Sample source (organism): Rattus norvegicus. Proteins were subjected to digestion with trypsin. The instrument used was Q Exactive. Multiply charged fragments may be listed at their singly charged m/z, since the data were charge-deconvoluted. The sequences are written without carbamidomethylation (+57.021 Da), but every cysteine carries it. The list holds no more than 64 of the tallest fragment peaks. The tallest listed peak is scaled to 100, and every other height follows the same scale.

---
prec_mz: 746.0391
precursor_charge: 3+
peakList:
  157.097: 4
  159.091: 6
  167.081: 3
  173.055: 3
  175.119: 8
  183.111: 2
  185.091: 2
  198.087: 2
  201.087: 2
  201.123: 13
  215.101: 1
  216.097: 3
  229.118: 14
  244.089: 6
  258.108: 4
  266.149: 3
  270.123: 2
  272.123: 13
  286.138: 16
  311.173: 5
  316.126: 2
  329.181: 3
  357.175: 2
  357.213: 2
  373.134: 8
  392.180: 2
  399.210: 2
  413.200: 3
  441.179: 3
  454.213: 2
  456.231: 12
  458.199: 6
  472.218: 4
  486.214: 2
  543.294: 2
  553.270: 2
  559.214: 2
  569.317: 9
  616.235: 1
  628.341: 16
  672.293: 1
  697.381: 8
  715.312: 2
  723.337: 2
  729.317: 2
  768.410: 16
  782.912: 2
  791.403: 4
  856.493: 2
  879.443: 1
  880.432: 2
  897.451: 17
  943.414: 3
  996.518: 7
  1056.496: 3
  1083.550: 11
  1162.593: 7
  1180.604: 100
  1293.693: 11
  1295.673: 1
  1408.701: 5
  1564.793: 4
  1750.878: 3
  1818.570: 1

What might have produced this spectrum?
#1 IDGAEWGVDLPSVEAQLGSHR - near certain

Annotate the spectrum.
157.097 internal GV; 159.091 imm W; 167.081 internal PS-H2O; 173.055 internal DG; 175.119 y1; 185.091 internal PS; 201.087 internal AE; 201.123 a2; 215.101 internal VD; 229.118 b2; 258.108 internal GAE; 272.123 internal GVD; 286.138 b3; 316.126 internal EW; 329.181 a4; 357.175 b4; 373.134 internal DGAE; 399.210 y3; 413.200 internal DLPS; 456.231 y4; 458.199 internal WGVD; 472.218 internal EWGV; 486.214 b5; 569.317 y5; 672.293 b6; 697.381 y6; 729.317 b7; 768.410 y7; 782.912 y15++; 879.443 y8-H2O; 880.432 y8-NH3; 897.451 y8; 943.414 b9; 996.518 y9; 1056.496 b10; 1083.550 y10; 1162.593 y11-H2O; 1180.604 y11; 1293.693 y12; 1408.701 y13; 1564.793 y15; 1750.878 y16